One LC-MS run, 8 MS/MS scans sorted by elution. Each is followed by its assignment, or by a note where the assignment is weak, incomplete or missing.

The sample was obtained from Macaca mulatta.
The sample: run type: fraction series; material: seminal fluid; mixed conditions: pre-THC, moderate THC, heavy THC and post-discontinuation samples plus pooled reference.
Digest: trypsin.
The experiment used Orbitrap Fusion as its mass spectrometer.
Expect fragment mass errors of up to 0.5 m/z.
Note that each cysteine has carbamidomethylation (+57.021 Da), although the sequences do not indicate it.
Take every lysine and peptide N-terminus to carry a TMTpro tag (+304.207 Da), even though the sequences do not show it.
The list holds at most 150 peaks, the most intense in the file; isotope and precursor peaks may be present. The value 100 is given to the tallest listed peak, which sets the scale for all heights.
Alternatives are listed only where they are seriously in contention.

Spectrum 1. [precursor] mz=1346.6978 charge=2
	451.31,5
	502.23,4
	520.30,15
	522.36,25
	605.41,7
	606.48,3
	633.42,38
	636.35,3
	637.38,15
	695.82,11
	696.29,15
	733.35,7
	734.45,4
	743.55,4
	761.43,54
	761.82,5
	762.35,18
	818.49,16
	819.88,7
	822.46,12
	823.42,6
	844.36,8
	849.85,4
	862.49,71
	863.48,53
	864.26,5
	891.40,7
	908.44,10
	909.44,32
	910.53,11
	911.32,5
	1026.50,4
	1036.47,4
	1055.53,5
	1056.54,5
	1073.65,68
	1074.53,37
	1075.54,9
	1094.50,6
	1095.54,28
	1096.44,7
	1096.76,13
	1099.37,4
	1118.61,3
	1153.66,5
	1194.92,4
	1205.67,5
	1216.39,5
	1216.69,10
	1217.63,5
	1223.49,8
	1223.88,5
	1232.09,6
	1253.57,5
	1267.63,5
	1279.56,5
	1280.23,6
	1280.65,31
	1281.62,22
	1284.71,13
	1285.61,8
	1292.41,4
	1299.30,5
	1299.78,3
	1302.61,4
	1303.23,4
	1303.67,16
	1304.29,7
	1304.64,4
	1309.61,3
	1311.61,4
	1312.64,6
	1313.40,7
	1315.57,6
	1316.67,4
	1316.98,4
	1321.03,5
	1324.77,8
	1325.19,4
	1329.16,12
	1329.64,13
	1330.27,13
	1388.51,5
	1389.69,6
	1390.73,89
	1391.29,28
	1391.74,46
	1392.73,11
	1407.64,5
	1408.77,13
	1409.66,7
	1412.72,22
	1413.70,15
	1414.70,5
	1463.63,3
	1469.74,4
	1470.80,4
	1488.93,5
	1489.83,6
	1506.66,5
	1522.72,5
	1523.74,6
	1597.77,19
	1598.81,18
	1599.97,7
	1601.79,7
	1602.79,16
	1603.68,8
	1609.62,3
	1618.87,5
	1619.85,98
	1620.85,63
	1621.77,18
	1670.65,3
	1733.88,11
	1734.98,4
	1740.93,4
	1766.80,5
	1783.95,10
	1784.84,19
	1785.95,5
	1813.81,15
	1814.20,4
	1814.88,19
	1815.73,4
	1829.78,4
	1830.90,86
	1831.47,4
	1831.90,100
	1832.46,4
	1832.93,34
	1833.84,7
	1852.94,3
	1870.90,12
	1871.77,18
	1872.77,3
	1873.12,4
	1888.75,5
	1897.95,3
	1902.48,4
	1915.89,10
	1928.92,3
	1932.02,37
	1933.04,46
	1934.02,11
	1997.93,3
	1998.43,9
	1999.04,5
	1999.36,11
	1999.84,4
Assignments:
451.31,y1 +K
522.36,y2 +A
637.38,y3 +N(deam)
822.46,y5 +GQ
909.44,y6 +S
1095.54,y7 +W
1280.65,y9 +GQ
1408.77,y10 +Q
1522.72,y11 +N
1619.85,y12 +P
1733.88,y13 +N
1830.90,y14 +P
1932.02,y15 +T
520.30,b2 +SQ
633.42,b3 +I
761.43,b4 +Q
862.49,b5 +T
1073.65,b7 +PN
1284.71,b9 +PN
1412.72,b10 +Q
1469.74,b11 +G
1597.77,b12 +Q
1783.95,b13 +W
1870.90,b14 +S
1205.67,y8-18
695.82,y10-18^2+
1601.79,y12-18
1602.79,y12-17
1813.81,y14-17
502.23,b2-18
844.36,b5-18
1055.53,b7-18
1056.54,b7-17
1153.66,b8-17
1267.63,b9-17
1766.80,b13-17
1852.94,b14-18
605.41,a3
733.35,a4
823.42,y5 13C
910.53,y6 13C
1074.53,b7 13C
1096.44,y7 13C
1281.62,y9 13C
1285.61,b9 13C
1409.66,y10 13C
1413.70,b10 13C
1470.80,b11 13C
1598.81,b12 13C
1603.68,y12-17 13C
1620.85,y12 13C
1734.98,y13 13C
1871.77,b14 13C
1933.04,y15 13C
Match: SQIQTPNPNQGQWSGQN(deam)AK - high
Mods: deamidation on N17 | Cleavages seen: 16 of 18

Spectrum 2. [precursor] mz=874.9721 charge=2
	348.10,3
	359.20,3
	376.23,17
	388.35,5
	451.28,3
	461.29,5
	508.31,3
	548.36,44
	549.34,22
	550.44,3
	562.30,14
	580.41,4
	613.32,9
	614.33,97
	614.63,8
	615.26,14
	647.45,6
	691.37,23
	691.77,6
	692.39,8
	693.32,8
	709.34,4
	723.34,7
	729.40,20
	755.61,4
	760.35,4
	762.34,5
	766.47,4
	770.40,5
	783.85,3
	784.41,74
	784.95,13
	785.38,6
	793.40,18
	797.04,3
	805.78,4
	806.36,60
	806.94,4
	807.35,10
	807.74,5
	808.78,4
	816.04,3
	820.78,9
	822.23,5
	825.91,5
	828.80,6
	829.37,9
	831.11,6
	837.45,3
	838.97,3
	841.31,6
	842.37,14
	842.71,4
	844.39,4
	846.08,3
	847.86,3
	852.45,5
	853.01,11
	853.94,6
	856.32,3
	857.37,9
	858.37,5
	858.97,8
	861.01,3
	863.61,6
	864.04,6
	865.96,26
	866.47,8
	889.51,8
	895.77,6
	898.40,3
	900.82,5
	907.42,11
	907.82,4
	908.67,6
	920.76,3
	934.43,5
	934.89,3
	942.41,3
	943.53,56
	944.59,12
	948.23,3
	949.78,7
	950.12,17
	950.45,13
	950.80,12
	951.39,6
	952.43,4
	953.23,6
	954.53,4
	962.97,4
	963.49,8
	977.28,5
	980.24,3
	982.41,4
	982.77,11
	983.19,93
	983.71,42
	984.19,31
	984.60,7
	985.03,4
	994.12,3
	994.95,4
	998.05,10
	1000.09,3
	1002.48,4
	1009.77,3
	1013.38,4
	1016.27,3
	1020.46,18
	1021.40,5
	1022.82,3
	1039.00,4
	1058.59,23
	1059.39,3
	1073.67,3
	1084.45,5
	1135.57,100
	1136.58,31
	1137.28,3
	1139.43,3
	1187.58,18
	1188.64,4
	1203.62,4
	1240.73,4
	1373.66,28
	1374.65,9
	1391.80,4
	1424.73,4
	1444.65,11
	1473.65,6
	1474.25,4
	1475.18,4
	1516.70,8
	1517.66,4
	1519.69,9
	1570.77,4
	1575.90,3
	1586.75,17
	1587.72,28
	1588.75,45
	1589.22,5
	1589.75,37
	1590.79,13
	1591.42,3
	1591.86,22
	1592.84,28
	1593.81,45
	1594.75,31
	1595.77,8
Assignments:
614.33,y2 +KY
729.40,y3 +D
842.37,y4 +L
943.53,y5 +T
1058.59,y6 +D
1187.58,y7 +E
1373.66,y8 +W
376.23,b1 +A
562.30,b2 +W
691.37,b3 +E
806.36,b4 +D
907.42,b5 +T
1020.46,b6 +L
1135.57,b7 +D
784.41,b8^2+ +K
889.51,b5-18
1002.48,b6-18
865.96,precursor-18^2+
944.59,y5 13C
1021.40,b6 13C
1059.39,y6 13C
1136.58,b7 13C
1188.64,y7 13C
1374.65,y8 13C
Match: AWEDTLDKY - very high
Mods: only the fixed ones | Cleavages seen: 8 of 8 | Protein's organism: Macaca mulatta | Peptide ends: one end was not made by the enzyme

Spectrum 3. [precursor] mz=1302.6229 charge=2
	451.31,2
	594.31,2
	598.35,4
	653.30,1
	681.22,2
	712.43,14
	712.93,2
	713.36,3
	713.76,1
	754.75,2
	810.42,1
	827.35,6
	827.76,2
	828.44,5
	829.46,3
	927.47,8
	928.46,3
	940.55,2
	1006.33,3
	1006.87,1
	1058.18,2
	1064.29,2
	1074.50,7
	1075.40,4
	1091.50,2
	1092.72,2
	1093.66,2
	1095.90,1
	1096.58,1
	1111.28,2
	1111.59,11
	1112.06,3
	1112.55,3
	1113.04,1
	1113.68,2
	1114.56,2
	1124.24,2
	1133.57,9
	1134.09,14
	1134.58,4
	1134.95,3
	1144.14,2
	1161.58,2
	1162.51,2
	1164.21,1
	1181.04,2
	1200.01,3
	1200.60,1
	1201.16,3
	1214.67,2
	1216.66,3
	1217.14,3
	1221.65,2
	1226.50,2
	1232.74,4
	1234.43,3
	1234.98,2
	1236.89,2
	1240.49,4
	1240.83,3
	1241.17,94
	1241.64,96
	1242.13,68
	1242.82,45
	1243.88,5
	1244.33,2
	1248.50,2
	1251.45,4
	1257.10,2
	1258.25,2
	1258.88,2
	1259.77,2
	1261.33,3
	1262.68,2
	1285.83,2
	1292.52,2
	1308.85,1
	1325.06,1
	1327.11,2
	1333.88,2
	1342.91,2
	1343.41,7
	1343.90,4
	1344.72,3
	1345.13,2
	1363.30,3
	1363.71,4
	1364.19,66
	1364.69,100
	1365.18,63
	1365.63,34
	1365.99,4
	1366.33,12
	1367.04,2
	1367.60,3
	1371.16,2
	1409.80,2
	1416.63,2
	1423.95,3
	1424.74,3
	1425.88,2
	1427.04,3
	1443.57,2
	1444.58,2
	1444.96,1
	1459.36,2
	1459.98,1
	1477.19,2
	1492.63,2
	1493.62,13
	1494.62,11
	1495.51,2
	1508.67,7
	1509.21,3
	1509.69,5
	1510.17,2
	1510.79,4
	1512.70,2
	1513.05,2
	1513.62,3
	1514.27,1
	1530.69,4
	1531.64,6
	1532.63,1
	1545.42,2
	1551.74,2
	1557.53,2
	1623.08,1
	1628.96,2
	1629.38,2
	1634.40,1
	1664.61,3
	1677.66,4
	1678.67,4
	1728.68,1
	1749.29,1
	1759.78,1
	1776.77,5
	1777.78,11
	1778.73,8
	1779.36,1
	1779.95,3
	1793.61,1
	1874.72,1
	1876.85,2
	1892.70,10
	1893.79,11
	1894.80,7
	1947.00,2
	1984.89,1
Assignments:
451.31,y1 +K
598.35,y2 +F
712.43,y3 +N
827.35,y4 +N(deam)
1111.59,y7 +GNL
1443.57,y10 +GCD
1530.69,y11 +S
1776.77,y13 +VF
681.22,b3 +CES
927.47,b5 +FV
1074.50,b6 +F
1161.58,b7 +S
1493.62,b10 +GCD
1664.61,b12 +GN
1777.78,b13 +L
1892.70,b14 +N(deam)
1512.70,y11-18
1513.62,y11-17
1133.57,a7
928.46,b5 13C
1075.40,b6 13C
1162.51,b7 13C
1444.58,y10 13C
1494.62,b10 13C
1778.73,b13 13C
1893.79,b14 13C
Match: CESFVFSGCDGNLN(deam)NFK - high
Mods: deamidation on N14 | Cleavages seen: 11 of 16

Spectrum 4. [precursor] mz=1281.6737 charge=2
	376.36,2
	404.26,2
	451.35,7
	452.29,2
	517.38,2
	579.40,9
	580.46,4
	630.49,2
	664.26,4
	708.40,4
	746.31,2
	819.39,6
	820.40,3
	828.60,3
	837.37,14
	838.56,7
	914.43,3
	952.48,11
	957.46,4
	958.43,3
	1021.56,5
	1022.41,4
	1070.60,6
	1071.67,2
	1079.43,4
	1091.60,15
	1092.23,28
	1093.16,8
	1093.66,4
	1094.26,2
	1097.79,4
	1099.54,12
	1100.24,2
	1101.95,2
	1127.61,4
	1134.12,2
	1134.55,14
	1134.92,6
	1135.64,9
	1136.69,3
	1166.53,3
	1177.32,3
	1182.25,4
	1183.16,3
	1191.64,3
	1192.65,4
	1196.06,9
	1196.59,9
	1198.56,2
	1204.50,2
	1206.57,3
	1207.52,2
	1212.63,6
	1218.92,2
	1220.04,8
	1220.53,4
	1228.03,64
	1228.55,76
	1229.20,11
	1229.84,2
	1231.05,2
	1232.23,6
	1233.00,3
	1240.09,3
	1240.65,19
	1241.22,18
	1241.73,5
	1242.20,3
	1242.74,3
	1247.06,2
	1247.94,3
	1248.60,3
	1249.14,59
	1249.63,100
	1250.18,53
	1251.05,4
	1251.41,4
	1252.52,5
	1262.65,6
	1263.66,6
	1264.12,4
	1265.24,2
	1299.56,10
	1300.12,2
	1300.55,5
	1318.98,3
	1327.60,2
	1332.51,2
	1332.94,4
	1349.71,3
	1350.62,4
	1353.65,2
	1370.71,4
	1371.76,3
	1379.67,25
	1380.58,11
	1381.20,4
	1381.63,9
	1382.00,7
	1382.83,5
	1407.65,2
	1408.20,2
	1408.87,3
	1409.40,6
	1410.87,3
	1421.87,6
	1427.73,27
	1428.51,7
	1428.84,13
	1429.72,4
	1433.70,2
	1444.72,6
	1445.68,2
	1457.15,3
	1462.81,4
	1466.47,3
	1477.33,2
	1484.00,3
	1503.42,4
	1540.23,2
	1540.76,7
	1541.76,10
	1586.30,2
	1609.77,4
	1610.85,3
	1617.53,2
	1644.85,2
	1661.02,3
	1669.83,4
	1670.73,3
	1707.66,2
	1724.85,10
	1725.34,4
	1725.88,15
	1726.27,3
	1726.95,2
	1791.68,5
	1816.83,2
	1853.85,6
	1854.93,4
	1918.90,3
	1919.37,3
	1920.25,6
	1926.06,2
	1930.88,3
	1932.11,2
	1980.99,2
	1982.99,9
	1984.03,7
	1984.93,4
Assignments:
451.35,y1 +K
579.40,y3 +GA
708.40,y4 +E
837.37,y5 +E
952.48,y6 +D
1099.54,y7 +F
1212.63,y8 +L
1299.56,y9 +S
1370.71,y10 +A
1427.73,y11 +G
1540.76,y12 +I
1669.83,y13 +E
1816.83,y14 +M(ox)
1930.88,y15 +N
404.26,b1 +V
517.38,b2 +L
1021.56,b6
1134.55,b7 +I
1191.64,b8 +G
1262.65,b9 +A
1349.71,b10 +S
1462.81,b11 +L
1609.77,b12 +F
1724.85,b13 +D
1853.85,b14 +E
1982.99,b15 +E
819.39,y5-18
1353.65,y10-17
1444.72,b11-18
452.29,y1 13C
580.46,y3 13C
838.56,y5 13C
1371.76,y10 13C
1610.85,b12 13C
1670.73,y13 13C
1854.93,b14 13C
1984.03,b15 13C
Match: VLNNM(ox)EIGASLFDEEGAK selected as M+1 - very high
Mods: oxidation on M5 | Cleavages seen: 16 of 17

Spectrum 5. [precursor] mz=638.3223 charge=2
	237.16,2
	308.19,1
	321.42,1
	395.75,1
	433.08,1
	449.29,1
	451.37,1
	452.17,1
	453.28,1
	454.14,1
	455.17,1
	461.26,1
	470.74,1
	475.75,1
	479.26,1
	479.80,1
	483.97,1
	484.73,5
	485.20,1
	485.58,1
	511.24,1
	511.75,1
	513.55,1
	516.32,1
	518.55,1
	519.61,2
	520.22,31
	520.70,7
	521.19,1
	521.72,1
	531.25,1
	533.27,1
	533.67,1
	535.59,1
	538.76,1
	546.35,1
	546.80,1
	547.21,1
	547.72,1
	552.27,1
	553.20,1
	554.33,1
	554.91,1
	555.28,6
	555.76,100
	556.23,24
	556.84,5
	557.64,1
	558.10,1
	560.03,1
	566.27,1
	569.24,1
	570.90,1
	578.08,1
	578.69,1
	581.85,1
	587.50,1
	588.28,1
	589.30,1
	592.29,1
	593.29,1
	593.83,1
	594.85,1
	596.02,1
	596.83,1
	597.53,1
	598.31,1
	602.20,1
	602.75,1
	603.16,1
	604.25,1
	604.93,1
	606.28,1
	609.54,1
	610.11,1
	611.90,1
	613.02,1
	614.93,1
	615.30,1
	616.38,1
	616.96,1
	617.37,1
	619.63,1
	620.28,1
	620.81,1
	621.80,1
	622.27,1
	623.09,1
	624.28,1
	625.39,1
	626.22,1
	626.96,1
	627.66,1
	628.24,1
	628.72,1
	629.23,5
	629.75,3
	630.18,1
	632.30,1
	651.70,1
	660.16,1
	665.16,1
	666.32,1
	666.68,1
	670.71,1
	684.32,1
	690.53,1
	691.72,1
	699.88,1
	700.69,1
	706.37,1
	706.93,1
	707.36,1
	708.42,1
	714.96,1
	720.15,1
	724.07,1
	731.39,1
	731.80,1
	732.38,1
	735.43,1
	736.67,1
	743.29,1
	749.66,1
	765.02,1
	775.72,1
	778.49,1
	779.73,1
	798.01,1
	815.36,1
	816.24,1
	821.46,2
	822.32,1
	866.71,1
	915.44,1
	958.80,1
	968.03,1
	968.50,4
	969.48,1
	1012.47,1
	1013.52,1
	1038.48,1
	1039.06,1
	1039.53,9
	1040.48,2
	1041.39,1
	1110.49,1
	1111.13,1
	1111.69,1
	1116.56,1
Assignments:
968.50,b6
1039.53,b7 +A
629.23,precursor-18^2+
969.48,b6 13C
1040.48,b7 13C
Match: GVMDNFAAF - high
Mods: only the fixed ones | Cleavages seen: 2 of 8 | Peptide ends: one end was not made by the enzyme

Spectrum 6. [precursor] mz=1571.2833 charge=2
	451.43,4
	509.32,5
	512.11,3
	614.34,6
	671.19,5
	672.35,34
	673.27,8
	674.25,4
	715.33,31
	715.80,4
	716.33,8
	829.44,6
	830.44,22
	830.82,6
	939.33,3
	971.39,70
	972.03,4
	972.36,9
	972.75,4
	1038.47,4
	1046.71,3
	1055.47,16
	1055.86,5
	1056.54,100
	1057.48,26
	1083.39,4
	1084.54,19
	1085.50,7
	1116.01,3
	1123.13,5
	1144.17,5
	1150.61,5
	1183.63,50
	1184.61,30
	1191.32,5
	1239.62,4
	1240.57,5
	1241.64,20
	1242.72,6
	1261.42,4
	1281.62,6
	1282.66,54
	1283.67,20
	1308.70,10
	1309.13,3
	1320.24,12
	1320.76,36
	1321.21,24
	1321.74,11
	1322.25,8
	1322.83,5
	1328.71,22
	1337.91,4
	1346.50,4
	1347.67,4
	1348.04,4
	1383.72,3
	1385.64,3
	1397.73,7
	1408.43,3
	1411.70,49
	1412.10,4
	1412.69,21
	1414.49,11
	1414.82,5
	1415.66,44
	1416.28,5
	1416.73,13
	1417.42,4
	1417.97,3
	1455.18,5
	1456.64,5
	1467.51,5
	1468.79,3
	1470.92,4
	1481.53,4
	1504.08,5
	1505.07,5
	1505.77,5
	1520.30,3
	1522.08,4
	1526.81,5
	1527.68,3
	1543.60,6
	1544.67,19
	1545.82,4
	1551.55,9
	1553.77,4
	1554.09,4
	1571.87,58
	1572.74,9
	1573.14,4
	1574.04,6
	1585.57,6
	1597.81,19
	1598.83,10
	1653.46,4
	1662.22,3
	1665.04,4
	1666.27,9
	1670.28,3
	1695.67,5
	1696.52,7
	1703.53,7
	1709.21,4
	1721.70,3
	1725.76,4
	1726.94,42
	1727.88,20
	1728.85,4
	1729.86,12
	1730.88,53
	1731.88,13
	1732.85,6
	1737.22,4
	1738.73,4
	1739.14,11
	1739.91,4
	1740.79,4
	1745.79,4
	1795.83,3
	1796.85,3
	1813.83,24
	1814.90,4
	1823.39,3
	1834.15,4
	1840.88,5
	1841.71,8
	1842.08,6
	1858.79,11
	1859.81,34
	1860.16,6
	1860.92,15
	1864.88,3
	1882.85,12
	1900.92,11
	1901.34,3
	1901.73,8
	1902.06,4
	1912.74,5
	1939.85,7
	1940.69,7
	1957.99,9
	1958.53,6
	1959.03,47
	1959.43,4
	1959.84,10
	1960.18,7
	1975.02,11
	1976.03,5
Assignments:
451.43,y1 +K
614.34,y2 +Y
715.33,y3 +T
830.44,y4 +N(deam)
1056.54,y6 +PE
1184.61,y7 +Q
1241.64,y8 +G
1328.71,y9 +S
1415.66,y10 +S
1544.67,y11 +E
1730.88,y12 +W
1859.81,y13 +E
1959.03,y14 +V
509.32,b2 +GF
672.35,b3 +Y
971.39,b6 +PSD
1084.54,b7 +I
1183.63,b8 +V
1282.66,b9 +V
1411.70,b10 +E
1597.81,b11 +W
1726.94,b12 +E
1813.83,b13 +S
1900.92,b14 +S
1957.99,b15 +G
1397.73,y10-18
1526.81,y11-18
1795.83,b13-18
1882.85,b14-18
1939.85,b15-18
1383.72,a10
673.27,b3 13C
1057.48,y6 13C
1085.50,b7 13C
1242.72,y8 13C
1283.67,b9 13C
1545.82,y11 13C
1598.83,b11 13C
1727.88,b12 13C
1731.88,y12 13C
1796.85,b13-18 13C
1814.90,b13 13C
1940.69,b15-18 13C
Match: GFYPSDIVVEWESSGQPEN(deam)TYK - high
Mods: deamidation on N19 | Cleavages seen: 17 of 21

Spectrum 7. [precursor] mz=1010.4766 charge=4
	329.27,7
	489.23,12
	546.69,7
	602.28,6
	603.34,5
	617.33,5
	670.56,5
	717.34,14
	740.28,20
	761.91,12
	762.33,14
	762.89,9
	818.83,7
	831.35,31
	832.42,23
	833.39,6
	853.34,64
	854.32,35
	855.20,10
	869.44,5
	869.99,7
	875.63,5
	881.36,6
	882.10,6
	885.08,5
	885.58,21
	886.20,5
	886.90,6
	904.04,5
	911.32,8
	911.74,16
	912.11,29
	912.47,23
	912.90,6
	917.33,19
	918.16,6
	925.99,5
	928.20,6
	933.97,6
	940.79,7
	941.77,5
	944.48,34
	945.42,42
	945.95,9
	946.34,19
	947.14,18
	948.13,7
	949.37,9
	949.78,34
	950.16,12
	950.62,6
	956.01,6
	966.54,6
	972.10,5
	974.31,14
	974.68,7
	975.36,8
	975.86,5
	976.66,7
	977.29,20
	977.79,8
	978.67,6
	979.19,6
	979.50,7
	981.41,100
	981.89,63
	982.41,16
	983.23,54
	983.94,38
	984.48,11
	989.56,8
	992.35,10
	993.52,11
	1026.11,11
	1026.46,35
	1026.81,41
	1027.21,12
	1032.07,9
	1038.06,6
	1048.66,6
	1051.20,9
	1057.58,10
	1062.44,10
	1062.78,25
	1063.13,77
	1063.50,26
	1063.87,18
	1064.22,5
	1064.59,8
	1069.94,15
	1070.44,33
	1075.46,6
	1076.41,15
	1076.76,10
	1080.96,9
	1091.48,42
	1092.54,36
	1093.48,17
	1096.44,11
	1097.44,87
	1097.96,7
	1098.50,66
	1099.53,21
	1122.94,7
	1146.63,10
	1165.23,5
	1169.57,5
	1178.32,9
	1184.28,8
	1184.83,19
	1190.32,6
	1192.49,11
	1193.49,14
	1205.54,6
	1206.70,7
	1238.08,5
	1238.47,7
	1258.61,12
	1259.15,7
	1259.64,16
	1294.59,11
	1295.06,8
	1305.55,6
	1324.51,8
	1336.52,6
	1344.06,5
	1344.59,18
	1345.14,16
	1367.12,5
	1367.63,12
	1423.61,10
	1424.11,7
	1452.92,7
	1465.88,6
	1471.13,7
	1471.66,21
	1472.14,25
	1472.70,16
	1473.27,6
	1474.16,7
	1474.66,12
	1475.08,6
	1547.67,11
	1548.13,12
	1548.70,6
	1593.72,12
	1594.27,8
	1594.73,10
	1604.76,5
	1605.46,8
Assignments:
329.27,y3 +GPR
489.23,y4 +C
602.28,y5 +L
717.34,y6 +D
831.35,y7 +N
944.48,y8 +I
1091.48,y9 +F
1192.49,y10 +T
869.44,y12^2+ +KL
933.97,y13^2+ +E
1063.13,y15^2+ +EE
1258.61,y18^2+ +CCA
1294.59,y19^2+ +A
1471.66,y22^2+ +PEQ
981.41,y22^3+
1593.72,y24^2+ +PF
740.28,b3 +CCD
853.34,b4 +L
1097.44,b6 +PF
1367.12,b17^2+
1474.66,b19^2+ +LT
1548.13,b20^2+ +F
1423.61,b18^2+ or a9
854.32,b4 13C
1092.54,y9 13C
Match: CCDLPFPEQACCAEEEKLTFINDLCGPR selected as M+1 - moderate; or CCDLPFPEQ(deam)ACCAEEEKLTFINDLCGPR - very low
A deamidated peptide is hard to tell from a heavier isotope of the unmodified one.
Protein's organism: Macaca mulatta

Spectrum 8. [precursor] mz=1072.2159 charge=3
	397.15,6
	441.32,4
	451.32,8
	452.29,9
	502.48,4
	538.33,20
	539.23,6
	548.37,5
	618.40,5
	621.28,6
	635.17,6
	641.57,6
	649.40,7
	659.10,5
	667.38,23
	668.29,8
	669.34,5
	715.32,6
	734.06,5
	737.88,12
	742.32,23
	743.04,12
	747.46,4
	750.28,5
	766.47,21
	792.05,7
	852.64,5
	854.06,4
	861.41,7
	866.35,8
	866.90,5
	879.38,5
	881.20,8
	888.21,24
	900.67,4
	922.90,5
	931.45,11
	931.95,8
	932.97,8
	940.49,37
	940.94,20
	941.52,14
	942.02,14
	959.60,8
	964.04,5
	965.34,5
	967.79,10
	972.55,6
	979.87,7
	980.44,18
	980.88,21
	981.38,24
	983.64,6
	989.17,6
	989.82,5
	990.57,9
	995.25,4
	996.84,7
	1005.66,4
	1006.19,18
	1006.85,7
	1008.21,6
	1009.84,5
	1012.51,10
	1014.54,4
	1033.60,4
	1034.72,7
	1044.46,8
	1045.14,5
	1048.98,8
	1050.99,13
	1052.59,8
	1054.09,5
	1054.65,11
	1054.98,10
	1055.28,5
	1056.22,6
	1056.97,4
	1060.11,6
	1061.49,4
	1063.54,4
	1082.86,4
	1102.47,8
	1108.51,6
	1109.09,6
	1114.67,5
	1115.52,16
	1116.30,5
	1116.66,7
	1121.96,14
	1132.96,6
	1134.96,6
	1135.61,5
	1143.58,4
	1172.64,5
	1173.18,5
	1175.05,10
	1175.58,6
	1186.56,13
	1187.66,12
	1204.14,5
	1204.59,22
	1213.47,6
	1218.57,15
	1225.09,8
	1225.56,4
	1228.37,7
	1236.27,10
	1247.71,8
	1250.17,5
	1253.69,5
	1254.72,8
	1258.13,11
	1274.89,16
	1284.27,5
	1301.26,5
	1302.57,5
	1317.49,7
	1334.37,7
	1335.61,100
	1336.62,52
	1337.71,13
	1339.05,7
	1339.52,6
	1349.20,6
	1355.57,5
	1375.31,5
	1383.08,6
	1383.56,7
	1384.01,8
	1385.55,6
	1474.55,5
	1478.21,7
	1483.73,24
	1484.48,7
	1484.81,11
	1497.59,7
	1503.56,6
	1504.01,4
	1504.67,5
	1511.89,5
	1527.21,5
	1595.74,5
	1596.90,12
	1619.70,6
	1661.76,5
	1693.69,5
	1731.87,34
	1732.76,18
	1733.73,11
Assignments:
451.32,y1 +K
538.33,y2 +S
667.38,y3 +E
766.47,y4 +V
1044.46,y6 +DY
1115.52,y7 +A
1483.73,y11
742.32,y11^2+
1596.90,y12 +L
940.49,y15^2+ +PAD
618.40,b3 +LAE
1204.59,b8
1335.61,b9 +M
1731.87,b13
866.35,b13^2+
1050.99,b17^2+
1274.89,b21^2+
649.40,y3-18
931.45,y15-18^2+
1006.19,y16^2+ or b16-18^2+
1186.56,y8 or b8-18
539.23,y2 13C
668.29,y3 13C
1336.62,b9 13C
1732.76,b13 13C
Match: LAEVENDEMPADLPSLAADYVESK - very high
Mods: only the fixed ones | Cleavages seen: 11 of 23 | Peptide ends: one end was not made by the enzyme